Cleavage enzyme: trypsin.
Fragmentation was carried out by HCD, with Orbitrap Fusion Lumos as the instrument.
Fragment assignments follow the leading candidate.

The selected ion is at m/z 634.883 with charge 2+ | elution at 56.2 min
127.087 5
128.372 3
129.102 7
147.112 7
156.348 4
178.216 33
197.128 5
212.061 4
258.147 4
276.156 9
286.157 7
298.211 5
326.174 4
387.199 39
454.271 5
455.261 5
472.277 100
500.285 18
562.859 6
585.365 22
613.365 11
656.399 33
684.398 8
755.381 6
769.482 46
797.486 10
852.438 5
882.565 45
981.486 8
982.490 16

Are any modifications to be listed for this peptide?
Yes, this peptide has a diglycine remnant of ubiquitin on K3.

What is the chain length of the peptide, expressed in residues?
11 residues in total.

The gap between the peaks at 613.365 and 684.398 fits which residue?
Spacing 71.033 -> alanine (A), residue mass 71.037.

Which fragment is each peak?
ion	m/z
y1-H2O	129.102
y1	147.112
int(PV)	197.128
y2-H2O	258.147
y2	276.156
int(LLA)	298.211
int(PVE)	326.174
b3	387.199
y4-H2O	454.271
y4	472.277
b4	500.285
y9++	562.859
y5	585.365
b5	613.365
y6	656.399
b6	684.398
y7	769.482
b7	797.486
y8	882.565

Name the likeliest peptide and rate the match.
SGK(+114.04)LLAIPVEK - almost certain

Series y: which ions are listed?
y1, y2, y4, y5, y6, y7, y8 and y9.

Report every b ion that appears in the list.
b3, b4, b5, b6 and b7.

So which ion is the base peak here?
m/z 472.277 is due to y4, that is, the last 4 residues (PVEK), charge 1+.